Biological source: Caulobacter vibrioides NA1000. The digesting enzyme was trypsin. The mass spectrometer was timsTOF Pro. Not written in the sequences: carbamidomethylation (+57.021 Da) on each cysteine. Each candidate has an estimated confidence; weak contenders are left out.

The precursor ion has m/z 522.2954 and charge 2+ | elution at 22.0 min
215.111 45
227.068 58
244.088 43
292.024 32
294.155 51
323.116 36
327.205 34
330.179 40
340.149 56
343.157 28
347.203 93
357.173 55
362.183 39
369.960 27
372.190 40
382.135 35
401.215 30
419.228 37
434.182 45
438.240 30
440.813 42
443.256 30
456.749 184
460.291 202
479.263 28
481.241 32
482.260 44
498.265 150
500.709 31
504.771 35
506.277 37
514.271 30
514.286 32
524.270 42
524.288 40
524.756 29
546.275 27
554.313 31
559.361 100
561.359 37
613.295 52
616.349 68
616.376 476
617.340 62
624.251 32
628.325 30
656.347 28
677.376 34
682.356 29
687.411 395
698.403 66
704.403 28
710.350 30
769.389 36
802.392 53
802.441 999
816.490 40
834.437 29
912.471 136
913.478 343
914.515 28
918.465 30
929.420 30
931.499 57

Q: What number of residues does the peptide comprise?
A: It contains 10 residues.

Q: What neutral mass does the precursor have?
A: 1042.576 Da; that is (m/z − 1.00728) times 2.

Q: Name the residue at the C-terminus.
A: R, arginine.

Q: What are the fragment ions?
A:
330.18	y3-NH3
340.15	b3-NH3
347.20	y3
357.17	b3
443.26	y4-NH3
456.75	y9-H2O^2
460.29	y4
559.36	y5
616.38	y6
687.41	y7
802.44	y8
913.48	y9-NH3

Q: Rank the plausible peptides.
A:
1. LQDAGVITAR, almost certain